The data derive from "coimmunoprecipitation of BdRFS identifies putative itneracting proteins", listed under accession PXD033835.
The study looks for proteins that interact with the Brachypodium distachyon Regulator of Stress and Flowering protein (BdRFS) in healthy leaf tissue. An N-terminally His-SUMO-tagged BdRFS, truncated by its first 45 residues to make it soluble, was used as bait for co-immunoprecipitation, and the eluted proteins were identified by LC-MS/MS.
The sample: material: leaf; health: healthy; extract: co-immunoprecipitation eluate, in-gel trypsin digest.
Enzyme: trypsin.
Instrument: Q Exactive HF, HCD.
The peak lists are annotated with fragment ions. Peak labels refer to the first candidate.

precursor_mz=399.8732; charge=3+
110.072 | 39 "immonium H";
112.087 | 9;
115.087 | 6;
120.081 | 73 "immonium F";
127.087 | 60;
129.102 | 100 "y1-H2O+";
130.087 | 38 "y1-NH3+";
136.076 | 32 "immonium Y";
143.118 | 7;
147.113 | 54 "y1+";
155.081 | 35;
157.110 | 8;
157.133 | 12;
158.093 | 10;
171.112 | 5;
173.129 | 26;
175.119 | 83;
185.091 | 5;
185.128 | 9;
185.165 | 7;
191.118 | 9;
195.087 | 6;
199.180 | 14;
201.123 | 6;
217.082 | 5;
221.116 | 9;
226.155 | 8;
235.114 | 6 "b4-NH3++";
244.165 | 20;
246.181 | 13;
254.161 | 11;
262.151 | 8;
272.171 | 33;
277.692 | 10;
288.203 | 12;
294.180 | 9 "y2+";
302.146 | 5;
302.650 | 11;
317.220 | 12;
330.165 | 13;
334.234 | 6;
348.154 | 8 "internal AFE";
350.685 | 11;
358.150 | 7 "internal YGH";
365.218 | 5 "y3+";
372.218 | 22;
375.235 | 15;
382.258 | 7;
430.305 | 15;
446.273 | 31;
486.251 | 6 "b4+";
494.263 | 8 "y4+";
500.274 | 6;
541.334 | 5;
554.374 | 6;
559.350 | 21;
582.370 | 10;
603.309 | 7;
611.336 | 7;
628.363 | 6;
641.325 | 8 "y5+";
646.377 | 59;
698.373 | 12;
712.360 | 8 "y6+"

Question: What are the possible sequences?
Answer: KYGHAFEAFK
Match confidence: high

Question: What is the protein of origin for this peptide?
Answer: S1 motif domain-containing protein (LOC100823707, I1H6G3), residues 137 to 146.